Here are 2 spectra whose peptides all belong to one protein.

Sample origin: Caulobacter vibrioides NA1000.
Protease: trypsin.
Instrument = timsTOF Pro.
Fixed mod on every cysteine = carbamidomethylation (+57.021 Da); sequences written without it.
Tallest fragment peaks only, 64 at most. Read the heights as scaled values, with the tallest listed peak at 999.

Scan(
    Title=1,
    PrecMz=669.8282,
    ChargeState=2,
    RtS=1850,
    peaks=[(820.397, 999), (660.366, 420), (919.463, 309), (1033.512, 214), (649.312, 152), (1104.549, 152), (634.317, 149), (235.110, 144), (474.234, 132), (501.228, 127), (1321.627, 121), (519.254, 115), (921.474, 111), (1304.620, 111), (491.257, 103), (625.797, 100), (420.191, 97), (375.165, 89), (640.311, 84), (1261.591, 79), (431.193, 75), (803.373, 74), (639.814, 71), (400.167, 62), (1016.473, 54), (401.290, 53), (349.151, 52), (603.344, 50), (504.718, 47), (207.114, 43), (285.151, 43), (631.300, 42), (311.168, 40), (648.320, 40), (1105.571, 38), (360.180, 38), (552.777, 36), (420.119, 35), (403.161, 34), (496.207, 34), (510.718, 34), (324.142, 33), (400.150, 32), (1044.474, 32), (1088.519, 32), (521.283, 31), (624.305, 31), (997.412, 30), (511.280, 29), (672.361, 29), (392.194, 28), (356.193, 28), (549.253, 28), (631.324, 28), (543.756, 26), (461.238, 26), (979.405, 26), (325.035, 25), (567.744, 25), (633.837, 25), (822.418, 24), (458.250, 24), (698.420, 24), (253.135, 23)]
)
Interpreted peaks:
y3 +LIR	401.290
y5 +SD	603.344
y6 +G	660.366
y7 +C	820.397
y8 +V	919.463
y9 +N	1033.512
y10 +A	1104.549
y10^2	552.777
y11^2 +Y	634.317
b2 +AY	235.110
b4 +AN	420.191
b5 +V	519.254
y7-NH3	803.373
y9-NH3	1016.473
y11-NH3^2	625.797
b4-NH3	403.161
a2	207.114
a4	392.194
int YAN	349.151
int CGSD	420.119
Best candidate: AYANVCGSDLIR [99%]

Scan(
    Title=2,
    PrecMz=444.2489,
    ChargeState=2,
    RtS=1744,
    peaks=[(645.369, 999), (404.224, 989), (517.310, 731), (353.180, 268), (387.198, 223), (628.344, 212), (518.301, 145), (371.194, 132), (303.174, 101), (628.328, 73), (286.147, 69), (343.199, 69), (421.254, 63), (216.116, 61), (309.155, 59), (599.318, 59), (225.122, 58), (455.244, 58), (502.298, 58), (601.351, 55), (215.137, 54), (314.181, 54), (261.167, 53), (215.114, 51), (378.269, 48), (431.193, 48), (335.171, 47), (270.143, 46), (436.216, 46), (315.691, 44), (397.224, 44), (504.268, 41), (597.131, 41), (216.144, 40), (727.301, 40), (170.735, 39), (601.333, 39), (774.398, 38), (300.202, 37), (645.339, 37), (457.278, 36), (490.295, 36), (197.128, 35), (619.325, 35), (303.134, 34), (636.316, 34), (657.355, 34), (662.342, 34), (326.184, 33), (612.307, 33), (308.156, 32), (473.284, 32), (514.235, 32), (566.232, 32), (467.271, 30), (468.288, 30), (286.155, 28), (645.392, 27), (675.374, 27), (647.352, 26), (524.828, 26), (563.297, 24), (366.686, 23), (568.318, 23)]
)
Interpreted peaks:
y2 +QR	303.174
y3 +T	404.224
y4 +L	517.310
y6 +AG	645.369
y7 +E	774.398
b4	371.194
y2-NH3	286.155
y3-NH3	387.198
y6-NH3	628.344
y6-H2O^2	314.181
b2-H2O	225.122
b4-H2O	353.180
a2	215.137
a4	343.199
Best candidate: IEAGLTQR [95%]

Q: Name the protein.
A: Circularly permuted ATP-grasp type 2 protein (CCNA_01674, A0A0H3C758).

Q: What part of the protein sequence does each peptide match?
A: IEAGLTQR (104-111), AYANVCGSDLIR (158-169).

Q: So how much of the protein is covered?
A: They account for 20 of the protein's 506 residues (4%).